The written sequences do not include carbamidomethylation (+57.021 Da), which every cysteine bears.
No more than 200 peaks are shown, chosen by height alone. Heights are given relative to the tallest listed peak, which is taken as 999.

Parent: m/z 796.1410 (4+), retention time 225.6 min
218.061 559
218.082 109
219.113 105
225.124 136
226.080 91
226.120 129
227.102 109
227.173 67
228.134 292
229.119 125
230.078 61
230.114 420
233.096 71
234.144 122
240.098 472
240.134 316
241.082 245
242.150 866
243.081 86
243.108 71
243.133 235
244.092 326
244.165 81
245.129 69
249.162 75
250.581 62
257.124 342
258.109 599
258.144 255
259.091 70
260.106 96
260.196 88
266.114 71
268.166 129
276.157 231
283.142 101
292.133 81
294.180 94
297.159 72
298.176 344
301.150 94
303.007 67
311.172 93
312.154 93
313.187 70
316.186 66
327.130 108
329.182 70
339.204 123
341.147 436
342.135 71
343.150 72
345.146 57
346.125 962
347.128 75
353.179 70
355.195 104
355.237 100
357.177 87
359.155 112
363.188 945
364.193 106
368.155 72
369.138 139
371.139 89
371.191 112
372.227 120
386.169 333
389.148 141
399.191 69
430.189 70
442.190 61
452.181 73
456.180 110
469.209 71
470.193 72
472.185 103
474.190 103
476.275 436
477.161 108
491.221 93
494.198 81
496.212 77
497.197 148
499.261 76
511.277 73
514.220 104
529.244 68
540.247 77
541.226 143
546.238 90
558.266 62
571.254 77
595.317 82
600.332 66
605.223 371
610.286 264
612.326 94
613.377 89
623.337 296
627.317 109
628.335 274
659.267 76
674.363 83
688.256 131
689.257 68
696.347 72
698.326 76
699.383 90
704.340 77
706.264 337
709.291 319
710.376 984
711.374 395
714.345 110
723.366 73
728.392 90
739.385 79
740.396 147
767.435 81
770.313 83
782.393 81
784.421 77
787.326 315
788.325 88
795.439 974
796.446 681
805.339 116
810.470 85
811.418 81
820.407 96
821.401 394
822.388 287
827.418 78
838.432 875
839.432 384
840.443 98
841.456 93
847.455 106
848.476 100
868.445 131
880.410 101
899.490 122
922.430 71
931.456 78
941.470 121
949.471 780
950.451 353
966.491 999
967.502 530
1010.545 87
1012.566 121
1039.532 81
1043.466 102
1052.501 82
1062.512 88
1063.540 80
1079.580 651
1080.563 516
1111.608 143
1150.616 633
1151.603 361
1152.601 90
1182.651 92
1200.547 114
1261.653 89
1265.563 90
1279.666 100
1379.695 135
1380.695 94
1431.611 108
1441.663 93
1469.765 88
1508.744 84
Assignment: SEEMQTVQQEQLLQETQALQQSFLSEK with an M+1 precursor
Certainty: 75%
Other possibilities: anything else 25%
Peak identities:
* 228.134 = internal-VQ
* 230.114 = internal-QT
* 240.098 = internal-QE-H2O
* 241.082 = internal-EE-H2O
* 242.150 = internal-QL
* 257.124 = internal-QQ
* 258.109 = internal-QE
* 258.144 = y2-H2O
* 259.091 = internal-EE
* 260.106 = internal-MQ
* 276.157 = y2
* 283.142 = internal-TQA-H2O
* 301.150 = internal-TQA
* 311.172 = internal-QTV-H2O
* 313.187 = internal-QAL
* 329.182 = internal-QTV
* 341.147 = internal-QET-H2O
* 346.125 = b3
* 347.128 = b3+i
* 355.237 = internal-QLL
* 359.155 = internal-QET
* 363.188 = y3
* 364.193 = y3+i
* 368.155 = internal-QQE-H2O
* 371.139 = internal-EMQ-H2O
* 371.191 = internal-EQL
* 386.169 = internal-QQE
* 389.148 = internal-EMQ
* 476.275 = y4
* 477.161 = b4
* 605.223 = b5
* 623.337 = y5
* 688.256 = b6-H2O
* 689.257 = b6-H2O+i
* 706.264 = b6
* 710.376 = y6
* 711.374 = y6+i
* 787.326 = b7-H2O
* 788.325 = b7-H2O+i
* 805.339 = b7
* 820.407 = y7-H2O
* 821.401 = y7-NH3
* 838.432 = y7
* 839.432 = y7+i
* 840.443 = y7+2i
* 949.471 = y8-NH3
* 966.491 = y8
* 967.502 = y8+i
* 1043.466 = b9-H2O
* 1079.580 = y9
* 1150.616 = y10
* 1261.653 = y11-NH3
* 1279.666 = y22-H2O(2+)
* 1379.695 = y12
* 1380.695 = y12+i
* 1508.744 = y13

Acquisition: The material is from Homo sapiens. Sample conditions: material: cell line; strain: CAOV3. For digestion, trypsin was used. MS2 fragmentation method: HCD.